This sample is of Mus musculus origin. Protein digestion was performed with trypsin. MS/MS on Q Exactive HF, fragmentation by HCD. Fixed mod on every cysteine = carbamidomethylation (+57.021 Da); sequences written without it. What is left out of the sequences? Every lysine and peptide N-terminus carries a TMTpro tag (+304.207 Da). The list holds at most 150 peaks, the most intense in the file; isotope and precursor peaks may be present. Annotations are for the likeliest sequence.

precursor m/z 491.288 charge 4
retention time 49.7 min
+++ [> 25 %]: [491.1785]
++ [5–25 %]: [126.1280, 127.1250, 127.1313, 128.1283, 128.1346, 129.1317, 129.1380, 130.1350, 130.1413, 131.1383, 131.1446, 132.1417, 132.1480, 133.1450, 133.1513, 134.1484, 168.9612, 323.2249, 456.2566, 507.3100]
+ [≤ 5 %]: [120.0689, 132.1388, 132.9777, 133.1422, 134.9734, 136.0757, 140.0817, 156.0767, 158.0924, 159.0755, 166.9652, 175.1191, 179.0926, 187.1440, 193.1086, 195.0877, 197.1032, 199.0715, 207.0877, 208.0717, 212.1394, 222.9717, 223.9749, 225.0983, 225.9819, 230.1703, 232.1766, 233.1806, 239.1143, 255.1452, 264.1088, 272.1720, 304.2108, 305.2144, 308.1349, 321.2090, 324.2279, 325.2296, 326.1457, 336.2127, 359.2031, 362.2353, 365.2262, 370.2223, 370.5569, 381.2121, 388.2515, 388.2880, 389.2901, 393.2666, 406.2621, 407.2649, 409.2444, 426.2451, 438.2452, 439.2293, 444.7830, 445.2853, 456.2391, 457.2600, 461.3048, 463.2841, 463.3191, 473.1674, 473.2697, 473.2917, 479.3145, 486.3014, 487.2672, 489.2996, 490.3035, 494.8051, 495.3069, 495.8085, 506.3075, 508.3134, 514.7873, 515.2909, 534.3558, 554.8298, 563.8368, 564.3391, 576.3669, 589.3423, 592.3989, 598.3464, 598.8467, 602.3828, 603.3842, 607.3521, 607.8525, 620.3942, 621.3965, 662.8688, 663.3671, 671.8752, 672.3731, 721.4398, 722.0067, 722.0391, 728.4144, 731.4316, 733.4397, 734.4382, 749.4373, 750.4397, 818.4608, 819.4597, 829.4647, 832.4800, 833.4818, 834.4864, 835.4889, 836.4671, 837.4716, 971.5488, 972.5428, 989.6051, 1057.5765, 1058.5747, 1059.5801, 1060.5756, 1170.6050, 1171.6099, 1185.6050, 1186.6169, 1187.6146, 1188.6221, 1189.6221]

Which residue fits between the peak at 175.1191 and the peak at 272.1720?
Measured gap 97.0529 versus residue mass 97.0528: a match to proline (P).

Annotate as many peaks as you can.
175.1191 y1 +R
272.1720 y2 +P
359.2031 y3 +S
456.2566 y4 +P
444.7830 y5++ +K
989.6051 y6 +T
495.3069 y6++
563.8368 y7++ +H
607.3521 y8++ +S
671.8752 y9++ +E
728.4144 y10++ +I
406.2621 b1 +T
507.3100 b2 +T
620.3942 b3 +I
749.4373 b4 +E
836.4671 b5 +S
487.2672 b6++ +H
158.0924 y1-NH3
255.1452 y2-NH3
438.2452 y4-H2O
439.2293 y4-NH3
486.3014 y6-H2O++
554.8298 y7-H2O++
598.3464 y8-H2O++
662.8688 y9-H2O++
663.3671 y9-NH3++
489.2996 b2-H2O
602.3828 b3-H2O
731.4316 b4-H2O
818.4608 b5-H2O
479.3145 a2
592.3989 a3
721.4398 a4
197.1032 internal SH-CO
207.0877 internal SH-H2O
225.0983 internal SH
239.1143 internal HT
308.1349 internal SHT-H2O
326.1457 internal SHT
534.3558 internal TK
305.2144 cleaved tag
126.1280 reporter
127.1250 reporter
127.1313 reporter
128.1283 reporter
128.1346 reporter
129.1317 reporter
129.1380 reporter
130.1350 reporter
130.1413 reporter
131.1383 reporter
131.1446 reporter
132.1388 reporter
132.1417 reporter
132.1480 reporter
133.1422 reporter
133.1450 reporter
133.1513 reporter
134.1484 reporter
407.2649 b1 iso1
445.2853 y5++ iso1
457.2600 y4 iso1
490.3035 b2-H2O iso1
495.8085 y6++ iso1
508.3134 b2 iso1
564.3391 y7++ iso1
598.8467 y8-H2O++ iso1
603.3842 b3-H2O iso1
607.8525 y8++ iso1
621.3965 b3 iso1
672.3731 y9++ iso1
750.4397 b4 iso1
819.4597 b5-H2O iso1
837.4716 b5 iso1

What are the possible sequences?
{"TTIESHTKPSPR": "confident, 99%"}

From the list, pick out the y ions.
y1, y2, y3, y4, y5, y6, y7, y8, y9 and y10.

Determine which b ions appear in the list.
b1, b2, b3, b4, b5 and b6.

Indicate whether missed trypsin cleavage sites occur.
Missed sites: 0.